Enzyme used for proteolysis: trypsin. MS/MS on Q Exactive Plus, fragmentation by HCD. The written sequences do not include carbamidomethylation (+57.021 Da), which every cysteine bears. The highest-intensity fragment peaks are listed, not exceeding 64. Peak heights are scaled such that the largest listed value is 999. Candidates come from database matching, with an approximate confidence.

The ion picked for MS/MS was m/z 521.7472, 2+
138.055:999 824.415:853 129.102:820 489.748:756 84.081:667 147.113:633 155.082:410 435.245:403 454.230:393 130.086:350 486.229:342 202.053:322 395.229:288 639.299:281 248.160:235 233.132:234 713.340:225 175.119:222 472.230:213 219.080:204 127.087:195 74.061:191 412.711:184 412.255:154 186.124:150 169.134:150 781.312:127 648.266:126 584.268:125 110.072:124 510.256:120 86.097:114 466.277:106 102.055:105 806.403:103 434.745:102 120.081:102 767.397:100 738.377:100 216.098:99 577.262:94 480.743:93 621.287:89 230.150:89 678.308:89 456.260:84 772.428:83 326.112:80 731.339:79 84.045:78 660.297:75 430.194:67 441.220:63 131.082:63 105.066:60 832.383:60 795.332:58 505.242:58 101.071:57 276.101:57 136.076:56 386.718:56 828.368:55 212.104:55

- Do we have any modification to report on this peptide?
  Yes - oxidation on M2.

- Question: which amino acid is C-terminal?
  The residue is lysine (K).

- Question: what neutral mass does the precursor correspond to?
  (m/z − 1.00728) × 2 = 1041.480 Da.

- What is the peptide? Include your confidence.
  AM(ox)GKEDFTK [near certain, 99%]

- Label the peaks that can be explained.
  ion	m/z
y1+	147.11
y2+	248.16
y3+	395.23
y4+	510.26
y5+	639.30
y6+	767.40
y7+	824.42
y7++	412.71
y8++	486.23
b2+	219.08
b3+	276.10
b6+	648.27
b7+	795.33
y1-H2O+	129.10
y1-NH3+	130.09
y2-H2O+	230.15
y5-H2O+	621.29
y7-H2O+	806.40
y8-CH4SO++	454.23
b2-CH4SO+	155.08
b3-CH4SO+	212.10
b6-CH4SO+	584.27
b7-CH4SO+	731.34
b8-CH4SO+	832.38
precursor-CH4SO++	489.75
int GKED	430.19
Imm-T	74.06
Imm-E-H2O	84.05
Imm-K-NH3	84.08
Imm-E	102.06
Imm-F	120.08